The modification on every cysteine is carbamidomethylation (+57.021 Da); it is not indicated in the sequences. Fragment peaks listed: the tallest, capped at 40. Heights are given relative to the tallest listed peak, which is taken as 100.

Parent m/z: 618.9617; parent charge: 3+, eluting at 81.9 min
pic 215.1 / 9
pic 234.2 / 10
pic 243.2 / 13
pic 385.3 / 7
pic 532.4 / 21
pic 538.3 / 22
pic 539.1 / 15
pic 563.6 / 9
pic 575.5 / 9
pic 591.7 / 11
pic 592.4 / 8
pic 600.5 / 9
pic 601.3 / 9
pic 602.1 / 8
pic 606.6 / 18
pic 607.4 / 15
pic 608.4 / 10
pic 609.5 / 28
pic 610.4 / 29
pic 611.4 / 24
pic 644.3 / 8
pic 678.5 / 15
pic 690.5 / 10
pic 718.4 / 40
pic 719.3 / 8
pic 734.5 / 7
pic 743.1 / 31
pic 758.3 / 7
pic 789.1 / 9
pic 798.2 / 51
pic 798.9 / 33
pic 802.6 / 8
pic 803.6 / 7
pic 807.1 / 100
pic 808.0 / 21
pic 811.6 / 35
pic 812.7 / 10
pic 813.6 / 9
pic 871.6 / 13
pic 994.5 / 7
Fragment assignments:
- a2+, 215.1
- y2+, 234.2
- b2+, 243.2
- y14+++, 538.3
- y12++, 678.5
- y6+, 690.5
- y13++, 743.1
- b14-H2O++, 802.6
- y14++, 807.1
- b14++, 811.6
- y15++, 871.6
- y9-NH3+, 994.5
Shortlist:
* LEQENDDLAHELVDSK	0.90
Mods: none; Molecular formula: C77H123N21O32; Intensity explained: 38%; Stretches of unproven order: N5-H10, E11-D14, S15-K16

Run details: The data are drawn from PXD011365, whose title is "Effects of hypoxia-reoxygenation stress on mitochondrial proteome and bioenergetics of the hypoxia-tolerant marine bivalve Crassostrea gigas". Origin (species): Magallana gigas. Sample conditions: material: gill mitochondria; extract: phosphoprotein-enriched mitochondrial proteins. The proteins had been digested by trypsin. Tandem mass spectra were obtained by CID. Low-resolution MS/MS; allow 0.5 m/z on fragment masses.